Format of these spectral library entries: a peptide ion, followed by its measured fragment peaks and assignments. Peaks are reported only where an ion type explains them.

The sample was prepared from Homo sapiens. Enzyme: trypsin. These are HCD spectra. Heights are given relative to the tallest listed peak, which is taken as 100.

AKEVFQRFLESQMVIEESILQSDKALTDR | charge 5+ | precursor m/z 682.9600
175.119	22	y1+
215.139	13	int. LT
216.098	9	int. SQ
243.134	22	int. LE
391.193	14	y3+
459.209	9	int. IEES
504.278	13	y4+
508.263	9	y9-H2O++
508.756	13	y9-NH3++
517.267	13	y9++
573.809	48	y10++
624.840	20	b10++
630.351	18	y11++
659.351	9	b11-H2O++
668.360	21	b11++
673.867	49	y12++
703.409	21	y6+
723.380	22	b12-H2O++
723.879	25	b12-NH3++
729.383	13	y13-H2O++
732.385	100	b12++
738.388	56	y13++
789.398	12	b13-NH3++
793.904	22	y14-H2O++
797.906	81	b13++
802.909	84	y14++
818.435	10	y7+
847.439	40	b14++
859.452	91	y15++
905.469	43	y8+
908.986	14	y16++
1033.527	35	y9+
1146.612	30	y10+
Match confidence: high